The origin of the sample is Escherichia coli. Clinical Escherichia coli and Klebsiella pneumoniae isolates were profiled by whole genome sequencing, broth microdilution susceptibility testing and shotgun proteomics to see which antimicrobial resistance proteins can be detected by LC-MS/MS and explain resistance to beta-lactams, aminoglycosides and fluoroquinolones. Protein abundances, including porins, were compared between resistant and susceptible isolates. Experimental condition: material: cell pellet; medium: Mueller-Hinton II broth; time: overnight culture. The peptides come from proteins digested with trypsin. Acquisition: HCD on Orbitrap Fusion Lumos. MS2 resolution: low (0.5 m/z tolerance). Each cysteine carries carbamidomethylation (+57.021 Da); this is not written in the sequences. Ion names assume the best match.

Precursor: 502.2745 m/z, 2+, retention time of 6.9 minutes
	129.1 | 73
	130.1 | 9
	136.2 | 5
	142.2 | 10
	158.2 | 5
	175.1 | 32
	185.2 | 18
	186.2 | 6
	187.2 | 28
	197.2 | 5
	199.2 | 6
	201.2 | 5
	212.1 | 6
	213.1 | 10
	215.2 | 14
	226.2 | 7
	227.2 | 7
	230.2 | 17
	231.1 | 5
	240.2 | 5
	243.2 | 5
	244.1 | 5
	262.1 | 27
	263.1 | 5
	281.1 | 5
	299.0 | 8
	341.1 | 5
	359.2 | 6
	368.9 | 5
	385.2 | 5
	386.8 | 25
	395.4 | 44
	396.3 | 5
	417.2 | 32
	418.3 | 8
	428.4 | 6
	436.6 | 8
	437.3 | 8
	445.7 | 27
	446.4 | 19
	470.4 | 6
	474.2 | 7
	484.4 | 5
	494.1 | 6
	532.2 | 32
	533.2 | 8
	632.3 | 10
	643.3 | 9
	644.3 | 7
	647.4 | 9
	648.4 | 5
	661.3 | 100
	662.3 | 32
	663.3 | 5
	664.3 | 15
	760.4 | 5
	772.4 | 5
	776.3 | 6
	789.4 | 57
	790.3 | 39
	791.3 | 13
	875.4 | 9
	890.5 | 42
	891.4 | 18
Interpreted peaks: 175.1 is y(1) +R, 417.2 is y(3) +IE, 532.2 is y(4) +D, 661.3 is y(5) +E, 789.4 is y(6) +K, 395.4 is y(6)^2, 890.5 is y(7) +T, 445.7 is y(7)^2, 215.2 is b(2) +IT, 643.3 is y(5)-H2O, 772.4 is y(6)-NH3, 197.2 is b(2)-H2O, 187.2 is a(2), 418.3 is y(3) 13C, 533.2 is y(4) 13C, 662.3 is y(5) 13C, 891.4 is y(7) 13C
Top candidate: ITKEDIER, probability 99%
Modified residues: none; Theoretical neutral mass: 1002.5346 Da; Explained intensity: 50%; Backbone bonds with an ion: 6 of 7; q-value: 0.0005; Protein match: Cytochrome bd-I ubiquinol oxidase subunit 2 (cydB, P0ABK4); Protein's organism: Escherichia coli